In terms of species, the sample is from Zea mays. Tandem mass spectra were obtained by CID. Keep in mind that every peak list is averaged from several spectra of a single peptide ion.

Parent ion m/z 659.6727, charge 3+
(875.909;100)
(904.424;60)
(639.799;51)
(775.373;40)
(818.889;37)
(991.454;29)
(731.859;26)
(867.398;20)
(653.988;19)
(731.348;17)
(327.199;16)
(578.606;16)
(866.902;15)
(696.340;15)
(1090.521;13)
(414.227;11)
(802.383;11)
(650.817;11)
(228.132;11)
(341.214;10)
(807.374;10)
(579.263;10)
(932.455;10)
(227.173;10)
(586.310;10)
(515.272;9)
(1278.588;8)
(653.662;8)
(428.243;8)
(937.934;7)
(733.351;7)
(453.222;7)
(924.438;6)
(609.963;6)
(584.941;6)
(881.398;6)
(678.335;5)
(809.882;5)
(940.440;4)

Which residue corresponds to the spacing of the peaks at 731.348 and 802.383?
The peaks are 71.035 apart, matching alanine (A) with residue mass 71.037.

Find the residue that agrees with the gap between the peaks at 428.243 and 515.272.
The match is serine (S): gap 87.029, residue mass 87.032.

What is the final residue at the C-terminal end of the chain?
K (lysine).

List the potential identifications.
LLNSSALPNQHAPTEEQK
Probability correct: 0.99

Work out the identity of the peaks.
[(227.17, "b2"), (228.13, "internal-LN"), (341.21, "b3"), (428.24, "b4"), (515.27, "b5"), (586.31, "b6"), (639.80, "y11²⁺"), (653.66, "precursor-H2O³⁺"), (653.99, "precursor-NH3³⁺"), (696.34, "y12²⁺"), (731.35, "y6"), (731.86, "y13²⁺"), (775.37, "y14²⁺"), (802.38, "y7"), (809.88, "y15-H2O²⁺"), (818.89, "y15²⁺"), (866.90, "y16-H2O²⁺"), (867.40, "y16-NH3²⁺"), (875.91, "y16²⁺"), (932.46, "y17²⁺"), (1278.59, "y11")]